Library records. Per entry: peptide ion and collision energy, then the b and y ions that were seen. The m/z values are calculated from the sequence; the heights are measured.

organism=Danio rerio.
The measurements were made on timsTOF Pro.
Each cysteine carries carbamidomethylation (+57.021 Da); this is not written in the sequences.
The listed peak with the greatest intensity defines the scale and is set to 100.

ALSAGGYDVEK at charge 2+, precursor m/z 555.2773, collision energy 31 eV
272.16	31	b3
276.16	23	y2
375.22	51	y3
400.22	13	b5
490.25	31	y4
620.30	24	b7
653.31	26	y5
710.34	47	y6
767.36	48	y7
838.39	100	y8
925.43	40	y9
1038.51	7	y10

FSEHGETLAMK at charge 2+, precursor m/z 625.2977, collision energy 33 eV
278.15	57	y2
349.19	89	y3
462.27	51	y4
501.21	39	b4
558.23	27	b5
563.32	28	y5
687.27	18	b6
692.36	42	y6
749.39	55	y7
788.32	43	b7
886.45	55	y8
901.41	100	b8
972.44	74	b9
1015.49	77	y9

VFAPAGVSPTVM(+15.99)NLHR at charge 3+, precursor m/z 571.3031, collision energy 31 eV
247.14	39	b2
312.18	79	y2
318.18	17	b3
343.67	29	y5(2+)
393.21	57	y6(2+)
415.23	10	b4
425.26	71	y3
443.73	29	y7(2+)
492.26	49	y8(2+)
535.77	67	y9(2+)
539.30	85	y4
543.29	35	b6
585.31	29	y10(2+)
613.82	52	y11(2+)
642.36	38	b7
649.34	47	y12(2+)
686.34	52	y5
697.86	37	y13(2+)
729.39	16	b8
733.38	52	y14(2+)
785.41	73	y6
886.46	47	y7
983.51	25	y8
1070.54	35	y9
1169.61	24	y10
1226.63	100	y11
1297.67	22	y12

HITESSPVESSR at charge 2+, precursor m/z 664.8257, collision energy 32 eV
251.15	42	b2
349.18	65	y3
352.20	100	b3
481.24	70	b4
655.30	92	b6
674.35	53	y6
761.38	39	y7
848.41	80	y8
851.43	36	b8
977.45	14	y9
1078.50	45	y10
1191.59	59	y11

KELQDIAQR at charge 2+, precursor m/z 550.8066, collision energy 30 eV
374.21	53	y3
487.30	75	y4
602.33	100	y5
614.31	73	b5
727.40	71	b6
730.38	48	y6
843.47	36	y7
926.49	29	b8
972.51	77	y8